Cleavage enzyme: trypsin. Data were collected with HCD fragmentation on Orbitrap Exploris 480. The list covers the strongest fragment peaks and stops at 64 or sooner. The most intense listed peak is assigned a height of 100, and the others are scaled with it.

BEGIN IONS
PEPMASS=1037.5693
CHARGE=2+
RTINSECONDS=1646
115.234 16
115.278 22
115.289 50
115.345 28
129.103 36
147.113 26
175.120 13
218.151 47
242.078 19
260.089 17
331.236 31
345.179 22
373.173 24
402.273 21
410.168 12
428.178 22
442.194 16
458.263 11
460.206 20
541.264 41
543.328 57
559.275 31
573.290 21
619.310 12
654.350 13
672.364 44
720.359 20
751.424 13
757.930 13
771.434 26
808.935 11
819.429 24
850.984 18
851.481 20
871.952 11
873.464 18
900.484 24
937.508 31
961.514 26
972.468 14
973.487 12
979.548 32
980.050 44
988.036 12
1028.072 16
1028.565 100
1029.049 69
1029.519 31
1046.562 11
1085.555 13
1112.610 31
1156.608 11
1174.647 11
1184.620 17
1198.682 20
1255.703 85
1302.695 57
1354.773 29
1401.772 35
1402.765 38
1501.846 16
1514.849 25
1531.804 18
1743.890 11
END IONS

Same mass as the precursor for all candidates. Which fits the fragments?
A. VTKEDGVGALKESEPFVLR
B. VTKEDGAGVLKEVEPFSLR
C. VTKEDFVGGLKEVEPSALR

Pick C, VTKEDFVGGLKEVEPSALR. Per candidate, the matched b and y ions number 9 for A, 9 for B and 22 for C.

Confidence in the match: almost certain, 99%
Peak assignments: 175.120 y1 | 458.263 b4 | 543.328 y5 | 573.290 b5 | 672.364 y6 | 720.359 b6 | 751.424 y14^2 | 771.434 y7 | 808.935 y15^2 | 819.429 b7 | 873.464 y16^2 | 900.484 y8 | 937.508 y17^2 | 988.036 y18^2 | 1029.049 precursor-NH3^2 | 1029.519 b10-NH3 | 1046.562 b10 | 1174.647 b11 | 1198.682 y11 | 1255.703 y12 | 1354.773 y13 | 1402.765 b13 | 1501.846 y14 | 1531.804 b14
Further peaks fit a co-eluting peptide: DSGISVIVGQRPGGANYALAK/2 at m/z 1037.06, with 147.113 y1 | 218.151 y2 | 260.089 b3 | 331.236 y3 | 373.173 b4 | 402.273 y4 | 460.206 b5 | 559.275 b6 | 961.514 y10 | 1112.610 b11 | 1302.695 y13 | 1401.772 y14 | 1514.849 y15